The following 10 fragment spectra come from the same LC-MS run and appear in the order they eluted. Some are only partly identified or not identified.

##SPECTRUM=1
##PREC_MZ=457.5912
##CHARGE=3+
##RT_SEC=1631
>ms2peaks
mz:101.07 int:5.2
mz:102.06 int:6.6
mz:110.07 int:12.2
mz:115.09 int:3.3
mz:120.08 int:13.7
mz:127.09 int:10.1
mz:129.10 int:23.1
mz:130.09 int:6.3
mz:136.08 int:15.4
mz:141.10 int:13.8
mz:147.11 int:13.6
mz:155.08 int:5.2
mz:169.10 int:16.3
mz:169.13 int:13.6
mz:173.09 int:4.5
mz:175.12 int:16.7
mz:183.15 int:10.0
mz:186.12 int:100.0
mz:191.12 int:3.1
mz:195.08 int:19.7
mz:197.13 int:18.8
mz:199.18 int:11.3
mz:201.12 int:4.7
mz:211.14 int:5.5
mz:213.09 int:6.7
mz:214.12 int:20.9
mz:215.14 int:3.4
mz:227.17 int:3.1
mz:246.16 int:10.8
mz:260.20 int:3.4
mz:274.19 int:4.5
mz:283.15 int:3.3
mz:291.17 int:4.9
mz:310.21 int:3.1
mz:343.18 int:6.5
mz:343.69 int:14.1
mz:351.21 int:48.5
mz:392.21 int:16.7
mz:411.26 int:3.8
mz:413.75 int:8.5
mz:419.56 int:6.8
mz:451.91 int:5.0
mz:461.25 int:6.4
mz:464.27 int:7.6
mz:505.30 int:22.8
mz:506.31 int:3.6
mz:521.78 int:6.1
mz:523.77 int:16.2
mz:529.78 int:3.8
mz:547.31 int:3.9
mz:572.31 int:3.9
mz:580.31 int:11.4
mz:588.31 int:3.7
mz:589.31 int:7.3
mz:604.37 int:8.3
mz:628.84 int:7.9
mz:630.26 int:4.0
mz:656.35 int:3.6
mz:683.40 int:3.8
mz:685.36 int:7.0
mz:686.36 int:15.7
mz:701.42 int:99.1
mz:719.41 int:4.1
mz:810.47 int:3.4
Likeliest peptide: IPLSGSNQEIRR selected as M+1
How sure: probable
Chemical formula: C57H100N20O19 | Protein's organism: Homo sapiens
Matched peaks:
  175.12 y1+ +R
  523.77 y9++
  580.31 y10++ +L
  628.84 y11++ +P
  419.56 y11+++
  211.14 b2+ +IP
  411.26 b4+ +LS
  183.15 a2+
  101.07 Q immonium
  102.06 E immonium

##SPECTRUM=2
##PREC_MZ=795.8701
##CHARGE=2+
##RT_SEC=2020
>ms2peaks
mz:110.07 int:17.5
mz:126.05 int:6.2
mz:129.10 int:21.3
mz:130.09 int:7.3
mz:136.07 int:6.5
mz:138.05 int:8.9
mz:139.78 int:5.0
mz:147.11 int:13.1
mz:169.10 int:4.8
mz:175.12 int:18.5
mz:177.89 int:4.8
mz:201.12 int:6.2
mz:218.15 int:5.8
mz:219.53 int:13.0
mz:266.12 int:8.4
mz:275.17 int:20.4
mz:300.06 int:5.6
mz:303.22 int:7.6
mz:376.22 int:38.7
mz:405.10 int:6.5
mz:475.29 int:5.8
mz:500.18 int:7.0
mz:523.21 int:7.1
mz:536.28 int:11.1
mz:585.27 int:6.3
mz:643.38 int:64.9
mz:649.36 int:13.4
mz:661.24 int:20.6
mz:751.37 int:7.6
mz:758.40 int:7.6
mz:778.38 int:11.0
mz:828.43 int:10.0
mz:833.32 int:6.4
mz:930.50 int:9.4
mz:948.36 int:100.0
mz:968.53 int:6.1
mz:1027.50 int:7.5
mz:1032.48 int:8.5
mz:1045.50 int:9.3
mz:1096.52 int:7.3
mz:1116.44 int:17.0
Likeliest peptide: M(ox)S(-h2o)ESLDTADPAVTGAK
How sure: unlikely
Next best: M(ox)SES(-h2o)LDTADPAVTGAK (unlikely); M(ox)SE(-h2o)SLDTADPAVTGAK (unlikely)
Protein's organism: Homo sapiens
Matched peaks (top candidate):
  147.11 y1+ +K
  218.15 y2+ +A
  275.17 y3+ +G
  376.22 y4+ +T
  475.29 y5+ +V
  643.38 y7+ +PA
  758.40 y8+ +D
  930.50 y10+ +TA
  1045.50 y11+ +D
  661.24 b6+
  833.32 b8+ +TA
  948.36 b9+ +D
  1116.44 b11+ +PA
  129.10 y1-H2O+
  130.09 y1-NH3+
  201.12 y2-NH3+
  1027.50 y11-H2O+
  169.10 int(PA)

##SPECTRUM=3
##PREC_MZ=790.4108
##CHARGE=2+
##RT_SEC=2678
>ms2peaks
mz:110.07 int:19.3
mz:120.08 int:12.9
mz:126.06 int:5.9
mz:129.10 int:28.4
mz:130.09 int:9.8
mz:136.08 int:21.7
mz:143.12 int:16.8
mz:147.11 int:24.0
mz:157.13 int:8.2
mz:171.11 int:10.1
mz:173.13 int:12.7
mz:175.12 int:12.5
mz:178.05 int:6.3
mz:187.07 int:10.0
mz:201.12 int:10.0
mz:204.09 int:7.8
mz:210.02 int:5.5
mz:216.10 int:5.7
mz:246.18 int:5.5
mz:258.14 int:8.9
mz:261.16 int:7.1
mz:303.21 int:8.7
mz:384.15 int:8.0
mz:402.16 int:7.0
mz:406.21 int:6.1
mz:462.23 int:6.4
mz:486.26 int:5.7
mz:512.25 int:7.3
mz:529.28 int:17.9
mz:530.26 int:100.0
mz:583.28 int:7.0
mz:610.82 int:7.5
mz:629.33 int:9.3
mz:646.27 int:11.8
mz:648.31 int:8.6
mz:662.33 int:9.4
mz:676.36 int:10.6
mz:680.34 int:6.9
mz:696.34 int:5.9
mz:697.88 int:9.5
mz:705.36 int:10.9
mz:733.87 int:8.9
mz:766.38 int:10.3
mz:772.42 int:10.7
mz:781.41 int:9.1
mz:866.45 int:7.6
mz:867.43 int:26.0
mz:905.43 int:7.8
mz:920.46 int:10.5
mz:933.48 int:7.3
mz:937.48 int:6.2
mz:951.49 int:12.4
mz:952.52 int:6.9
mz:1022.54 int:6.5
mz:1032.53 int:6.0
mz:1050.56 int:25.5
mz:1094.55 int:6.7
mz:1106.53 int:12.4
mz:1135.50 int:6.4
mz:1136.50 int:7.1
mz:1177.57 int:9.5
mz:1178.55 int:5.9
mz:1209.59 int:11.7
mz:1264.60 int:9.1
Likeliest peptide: IGSLDNITHVPGGGN(deam)K
How sure: likely
Matched peaks:
  147.11 y1+ +K
  530.26 y6+
  629.33 y7+ +V
  766.38 y8+ +H
  867.43 y9+ +T
  1094.55 y11+ +NI
  1209.59 y12+ +D
  705.36 y14++ +SL
  733.87 y15++ +G
  171.11 b2+ +IG
  258.14 b3+ +S
  486.26 b5+ +LD
  951.49 b9+
  1050.56 b10+ +V
  129.10 y1-H2O+
  130.09 y1-NH3+
  696.34 y14-H2O++
  583.28 b6-NH3+
  933.48 b9-H2O+
  143.12 a2+
  781.41 parent-H2O++
  173.13 int(SL-CO)
  201.12 int(SL)
  384.15 int(PGGGN(deam))
  110.07 H immonium

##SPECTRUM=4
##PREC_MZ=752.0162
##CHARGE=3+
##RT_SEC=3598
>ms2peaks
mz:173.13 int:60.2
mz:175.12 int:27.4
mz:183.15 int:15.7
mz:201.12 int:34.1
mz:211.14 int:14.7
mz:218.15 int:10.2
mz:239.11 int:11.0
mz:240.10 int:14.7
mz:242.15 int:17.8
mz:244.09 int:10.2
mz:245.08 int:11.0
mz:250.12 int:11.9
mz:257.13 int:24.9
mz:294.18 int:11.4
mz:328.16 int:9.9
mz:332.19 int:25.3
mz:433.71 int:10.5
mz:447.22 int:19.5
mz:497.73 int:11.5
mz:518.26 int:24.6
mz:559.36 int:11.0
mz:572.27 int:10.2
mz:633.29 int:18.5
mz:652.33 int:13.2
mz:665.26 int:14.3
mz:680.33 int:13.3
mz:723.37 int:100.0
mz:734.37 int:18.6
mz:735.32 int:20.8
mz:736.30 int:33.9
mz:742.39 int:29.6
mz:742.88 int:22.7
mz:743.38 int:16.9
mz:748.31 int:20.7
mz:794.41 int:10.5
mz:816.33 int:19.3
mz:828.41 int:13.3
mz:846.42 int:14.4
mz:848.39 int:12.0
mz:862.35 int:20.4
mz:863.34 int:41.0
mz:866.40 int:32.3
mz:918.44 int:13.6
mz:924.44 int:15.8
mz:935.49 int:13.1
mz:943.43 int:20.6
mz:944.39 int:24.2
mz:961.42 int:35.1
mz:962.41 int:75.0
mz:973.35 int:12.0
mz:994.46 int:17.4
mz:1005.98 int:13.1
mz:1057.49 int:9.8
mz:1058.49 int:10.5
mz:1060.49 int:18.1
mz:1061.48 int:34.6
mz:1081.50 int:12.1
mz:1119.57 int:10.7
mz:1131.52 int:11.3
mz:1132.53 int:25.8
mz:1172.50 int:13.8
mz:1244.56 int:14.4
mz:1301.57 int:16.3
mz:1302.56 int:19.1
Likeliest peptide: QFYDQALQQAVVDDDAN(deam)NAK
How sure: probable
Next best: QFYDQALQQAVVDDDANN(deam)AK (unlikely)
Chemical formula: C96H144N26O37 | Protein's organism: Homo sapiens
Matched peaks (top candidate):
  218.15 y2+ +AK
  332.19 y3+ +N
  447.22 y4+ +N(deam)
  518.26 y5+ +A
  633.29 y6+ +D
  748.31 y7+ +D
  863.34 y8+ +D
  962.41 y9+ +V
  1061.48 y10+ +V
  866.40 b7+
  994.46 b8+ +Q
  201.12 y2-NH3+
  944.39 y9-H2O+
  665.26 b5-NH3+
  735.32 b6-H2O+
  736.30 b6-NH3+
  848.39 b7-H2O+
  328.16 int(QQA)

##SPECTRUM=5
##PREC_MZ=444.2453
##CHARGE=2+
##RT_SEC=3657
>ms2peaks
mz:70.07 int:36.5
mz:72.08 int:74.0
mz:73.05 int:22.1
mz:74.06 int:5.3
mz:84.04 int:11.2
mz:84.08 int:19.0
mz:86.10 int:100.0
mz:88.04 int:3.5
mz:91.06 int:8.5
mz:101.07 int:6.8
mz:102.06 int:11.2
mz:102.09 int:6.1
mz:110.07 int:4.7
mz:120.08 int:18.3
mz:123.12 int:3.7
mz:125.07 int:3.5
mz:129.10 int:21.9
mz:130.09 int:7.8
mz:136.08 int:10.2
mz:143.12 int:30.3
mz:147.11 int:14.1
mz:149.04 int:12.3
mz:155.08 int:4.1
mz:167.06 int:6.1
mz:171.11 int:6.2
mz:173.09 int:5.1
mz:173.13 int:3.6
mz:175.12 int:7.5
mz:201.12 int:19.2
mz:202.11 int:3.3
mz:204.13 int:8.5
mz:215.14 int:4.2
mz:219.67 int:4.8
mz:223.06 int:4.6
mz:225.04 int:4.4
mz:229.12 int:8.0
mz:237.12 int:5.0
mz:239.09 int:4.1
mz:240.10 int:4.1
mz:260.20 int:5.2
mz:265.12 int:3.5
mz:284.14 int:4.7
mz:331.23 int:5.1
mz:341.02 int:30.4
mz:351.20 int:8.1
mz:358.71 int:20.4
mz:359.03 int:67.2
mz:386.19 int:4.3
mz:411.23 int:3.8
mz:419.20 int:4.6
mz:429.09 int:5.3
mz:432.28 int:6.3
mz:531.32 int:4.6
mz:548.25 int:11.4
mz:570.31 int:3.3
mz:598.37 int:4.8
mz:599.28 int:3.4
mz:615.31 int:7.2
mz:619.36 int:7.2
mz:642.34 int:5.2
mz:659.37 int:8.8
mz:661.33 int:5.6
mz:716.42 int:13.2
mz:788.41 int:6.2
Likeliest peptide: VEQAEALK
How sure: probable
Chemical formula: C38H66N10O14 | Protein's organism: Homo sapiens
Matched peaks:
  147.11 y1+ +K
  260.20 y2+ +L
  331.23 y3+ +A
  531.32 y5+ +AE
  659.37 y6+ +Q
  788.41 y7+ +E
  229.12 b2+ +VE
  129.10 y1-H2O+
  130.09 y1-NH3+
  642.34 y6-NH3+
  201.12 a2+
  72.08 V immonium
  84.04 E-H2O immonium
  84.08 K-NH3 immonium
  86.10 L/I immonium
  101.07 Q immonium
  102.06 E immonium

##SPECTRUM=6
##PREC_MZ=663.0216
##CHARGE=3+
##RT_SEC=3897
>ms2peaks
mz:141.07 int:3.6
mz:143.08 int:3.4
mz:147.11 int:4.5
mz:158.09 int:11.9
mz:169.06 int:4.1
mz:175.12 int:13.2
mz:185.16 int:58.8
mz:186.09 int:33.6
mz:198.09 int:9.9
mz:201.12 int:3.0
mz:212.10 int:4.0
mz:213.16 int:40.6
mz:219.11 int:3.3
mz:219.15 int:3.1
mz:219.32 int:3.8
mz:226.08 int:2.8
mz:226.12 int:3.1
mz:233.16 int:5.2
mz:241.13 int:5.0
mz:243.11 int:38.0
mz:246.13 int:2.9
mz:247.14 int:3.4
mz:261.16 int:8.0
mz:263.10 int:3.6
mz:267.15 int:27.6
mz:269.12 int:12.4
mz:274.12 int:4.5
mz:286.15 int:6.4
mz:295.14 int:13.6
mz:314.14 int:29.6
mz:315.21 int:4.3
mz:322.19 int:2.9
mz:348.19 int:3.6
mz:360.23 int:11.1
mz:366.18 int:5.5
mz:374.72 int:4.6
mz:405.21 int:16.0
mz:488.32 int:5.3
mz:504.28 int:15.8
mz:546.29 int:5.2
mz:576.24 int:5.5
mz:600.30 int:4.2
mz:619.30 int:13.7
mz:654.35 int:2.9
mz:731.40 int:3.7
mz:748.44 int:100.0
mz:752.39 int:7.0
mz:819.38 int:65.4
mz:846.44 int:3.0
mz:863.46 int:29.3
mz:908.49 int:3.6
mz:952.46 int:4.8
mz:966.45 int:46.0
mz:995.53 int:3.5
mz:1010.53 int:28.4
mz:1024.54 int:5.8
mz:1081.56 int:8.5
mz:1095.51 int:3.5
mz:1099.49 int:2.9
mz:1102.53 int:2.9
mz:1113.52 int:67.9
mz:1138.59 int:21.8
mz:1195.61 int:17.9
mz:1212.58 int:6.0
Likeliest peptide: none found

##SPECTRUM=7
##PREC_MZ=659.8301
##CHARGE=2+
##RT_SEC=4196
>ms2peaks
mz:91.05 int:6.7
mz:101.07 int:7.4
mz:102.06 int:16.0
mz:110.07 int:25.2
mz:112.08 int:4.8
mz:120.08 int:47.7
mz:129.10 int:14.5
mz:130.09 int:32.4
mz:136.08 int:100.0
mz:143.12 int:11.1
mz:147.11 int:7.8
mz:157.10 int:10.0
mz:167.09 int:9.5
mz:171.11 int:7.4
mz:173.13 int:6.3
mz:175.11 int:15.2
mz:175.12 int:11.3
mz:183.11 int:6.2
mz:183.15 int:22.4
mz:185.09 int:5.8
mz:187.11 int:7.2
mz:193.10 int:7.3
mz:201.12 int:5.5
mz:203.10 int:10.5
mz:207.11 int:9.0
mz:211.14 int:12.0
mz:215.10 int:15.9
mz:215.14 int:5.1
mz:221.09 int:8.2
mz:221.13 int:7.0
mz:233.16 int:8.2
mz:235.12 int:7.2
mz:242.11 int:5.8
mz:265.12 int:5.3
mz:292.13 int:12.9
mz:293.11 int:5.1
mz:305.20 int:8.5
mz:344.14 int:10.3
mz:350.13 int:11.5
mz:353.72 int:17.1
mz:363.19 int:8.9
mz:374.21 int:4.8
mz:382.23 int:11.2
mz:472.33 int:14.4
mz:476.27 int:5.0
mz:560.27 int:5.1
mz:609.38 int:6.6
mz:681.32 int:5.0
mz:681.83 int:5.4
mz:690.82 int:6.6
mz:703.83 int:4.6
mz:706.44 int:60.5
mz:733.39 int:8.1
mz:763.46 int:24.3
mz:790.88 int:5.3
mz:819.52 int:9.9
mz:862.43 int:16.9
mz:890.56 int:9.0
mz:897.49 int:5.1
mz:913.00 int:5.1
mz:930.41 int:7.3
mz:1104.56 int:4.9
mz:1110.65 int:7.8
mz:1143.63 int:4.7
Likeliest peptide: VDEIEAWISEK
How sure: probable
Chemical formula: C59H91N13O21 | Protein's organism: Homo sapiens
Matched peaks:
  147.11 y1+ +K
  363.19 y3+ +SE
  476.27 y4+ +I
  733.39 y6+ +AW
  862.43 y7+ +E
  1104.56 y9+ +EI
  215.10 b2+ +VD
  344.14 b3+ +E
  129.10 y1-H2O+
  130.09 y1-NH3+
  187.11 a2+
  102.06 E immonium

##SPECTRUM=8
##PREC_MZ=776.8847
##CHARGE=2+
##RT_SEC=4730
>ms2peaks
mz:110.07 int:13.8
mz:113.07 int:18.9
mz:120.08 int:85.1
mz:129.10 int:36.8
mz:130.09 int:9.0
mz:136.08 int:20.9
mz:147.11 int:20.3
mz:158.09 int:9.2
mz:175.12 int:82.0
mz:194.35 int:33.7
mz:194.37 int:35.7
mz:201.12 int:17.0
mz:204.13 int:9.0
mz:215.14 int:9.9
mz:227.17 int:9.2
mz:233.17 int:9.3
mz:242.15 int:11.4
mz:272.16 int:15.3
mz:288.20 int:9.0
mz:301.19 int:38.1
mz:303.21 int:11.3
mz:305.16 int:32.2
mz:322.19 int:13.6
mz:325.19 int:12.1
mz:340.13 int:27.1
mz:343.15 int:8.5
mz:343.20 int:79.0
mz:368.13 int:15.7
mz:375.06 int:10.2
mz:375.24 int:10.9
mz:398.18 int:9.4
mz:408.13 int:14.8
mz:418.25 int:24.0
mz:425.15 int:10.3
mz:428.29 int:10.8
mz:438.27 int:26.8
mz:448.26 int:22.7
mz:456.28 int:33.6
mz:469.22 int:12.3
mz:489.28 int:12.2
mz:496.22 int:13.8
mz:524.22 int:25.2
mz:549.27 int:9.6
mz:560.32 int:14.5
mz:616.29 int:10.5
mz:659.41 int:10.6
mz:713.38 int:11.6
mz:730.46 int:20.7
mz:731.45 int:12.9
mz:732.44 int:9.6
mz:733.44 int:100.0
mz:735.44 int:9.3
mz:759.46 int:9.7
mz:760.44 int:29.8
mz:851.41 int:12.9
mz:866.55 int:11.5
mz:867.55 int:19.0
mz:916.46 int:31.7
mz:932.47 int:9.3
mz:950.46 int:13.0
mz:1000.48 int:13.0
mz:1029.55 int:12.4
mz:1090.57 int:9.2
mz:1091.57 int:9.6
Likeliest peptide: (cam)-M(ox)YGVLPWNAFPGK
How sure: likely
Matched peaks:
  147.11 y1+ +K
  204.13 y2+ +G
  301.19 y3+ +P
  448.26 y4+ +F
  916.46 y8+
  1029.55 y9+ +L
  368.13 b2+ +(cam)-M(ox)Y
  425.15 b3+ +G
  524.22 b4+ +V
  129.10 y1-H2O+
  130.09 y1-NH3+
  340.13 a2+
  496.22 a4+
  398.18 int(PWN)
  469.22 int(PWNA)
  616.29 int(PWNAF)
  120.08 F immonium
  136.08 Y immonium

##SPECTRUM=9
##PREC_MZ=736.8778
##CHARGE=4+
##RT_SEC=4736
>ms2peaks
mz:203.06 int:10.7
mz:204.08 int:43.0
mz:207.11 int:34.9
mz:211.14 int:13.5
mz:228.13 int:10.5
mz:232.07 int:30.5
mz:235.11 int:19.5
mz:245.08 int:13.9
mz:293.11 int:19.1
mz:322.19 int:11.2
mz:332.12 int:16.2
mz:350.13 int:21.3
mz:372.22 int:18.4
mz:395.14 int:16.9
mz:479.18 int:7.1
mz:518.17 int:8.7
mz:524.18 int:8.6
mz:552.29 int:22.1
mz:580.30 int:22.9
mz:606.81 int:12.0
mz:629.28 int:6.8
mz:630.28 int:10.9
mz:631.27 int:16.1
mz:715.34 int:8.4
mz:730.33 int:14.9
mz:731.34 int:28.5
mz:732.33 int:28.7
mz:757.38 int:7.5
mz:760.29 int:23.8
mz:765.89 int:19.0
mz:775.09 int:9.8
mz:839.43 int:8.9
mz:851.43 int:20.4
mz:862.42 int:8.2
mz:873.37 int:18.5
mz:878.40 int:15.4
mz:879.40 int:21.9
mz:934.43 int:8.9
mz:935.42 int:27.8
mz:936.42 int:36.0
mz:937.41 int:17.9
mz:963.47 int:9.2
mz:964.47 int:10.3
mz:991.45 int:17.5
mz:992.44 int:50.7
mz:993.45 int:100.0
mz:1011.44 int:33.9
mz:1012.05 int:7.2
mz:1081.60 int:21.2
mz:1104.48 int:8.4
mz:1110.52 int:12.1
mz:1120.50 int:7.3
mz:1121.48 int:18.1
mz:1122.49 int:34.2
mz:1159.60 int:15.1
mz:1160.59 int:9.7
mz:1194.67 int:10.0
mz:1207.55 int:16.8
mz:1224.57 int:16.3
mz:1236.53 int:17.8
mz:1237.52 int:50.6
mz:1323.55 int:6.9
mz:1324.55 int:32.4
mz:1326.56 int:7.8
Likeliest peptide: C(cam)AYEVTQAN(deam)GKWEVLIGSTHILTPQK
How sure: possible
Matched peaks:
  372.22 y3+ +PQK
  1081.60 y10+
  1194.67 y11+ +I
  232.07 b2+ +C(cam)A
  395.14 b3+ +Y
  524.18 b4+ +E
  228.13 y4-H2O++
  204.08 a2+

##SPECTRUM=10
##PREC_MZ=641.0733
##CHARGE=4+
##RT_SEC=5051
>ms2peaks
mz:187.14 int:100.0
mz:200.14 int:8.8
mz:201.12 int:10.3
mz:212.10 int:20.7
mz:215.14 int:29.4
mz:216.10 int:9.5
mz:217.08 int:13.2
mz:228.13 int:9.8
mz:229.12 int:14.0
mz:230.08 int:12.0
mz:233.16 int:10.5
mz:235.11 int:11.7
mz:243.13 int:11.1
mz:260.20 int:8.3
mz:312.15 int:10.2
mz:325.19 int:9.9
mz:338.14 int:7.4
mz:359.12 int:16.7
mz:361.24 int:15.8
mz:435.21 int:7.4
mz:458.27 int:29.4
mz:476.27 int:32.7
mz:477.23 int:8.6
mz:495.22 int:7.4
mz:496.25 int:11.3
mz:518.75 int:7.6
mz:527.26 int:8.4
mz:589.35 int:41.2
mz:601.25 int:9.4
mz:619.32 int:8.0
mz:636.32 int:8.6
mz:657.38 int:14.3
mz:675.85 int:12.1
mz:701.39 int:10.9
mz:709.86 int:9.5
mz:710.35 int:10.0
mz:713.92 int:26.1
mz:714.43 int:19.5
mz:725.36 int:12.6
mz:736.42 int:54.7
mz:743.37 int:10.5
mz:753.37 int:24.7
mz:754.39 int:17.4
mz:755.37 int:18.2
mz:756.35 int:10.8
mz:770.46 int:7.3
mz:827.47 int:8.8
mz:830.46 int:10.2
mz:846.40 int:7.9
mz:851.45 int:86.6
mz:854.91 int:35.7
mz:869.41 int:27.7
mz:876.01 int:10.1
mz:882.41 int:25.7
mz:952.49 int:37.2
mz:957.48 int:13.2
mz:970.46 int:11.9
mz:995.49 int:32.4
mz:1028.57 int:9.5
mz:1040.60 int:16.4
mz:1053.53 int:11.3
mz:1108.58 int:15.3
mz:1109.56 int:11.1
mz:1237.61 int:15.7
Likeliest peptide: no reliable match

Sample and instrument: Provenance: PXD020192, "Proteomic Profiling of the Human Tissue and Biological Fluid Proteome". The specimen is from Homo sapiens. Recorded for this sample: material: frontal cortex; clinical group: normal. Digestion was done with trypsin. Spectra were acquired by HCD fragmentation; the instrument was Q Exactive HF.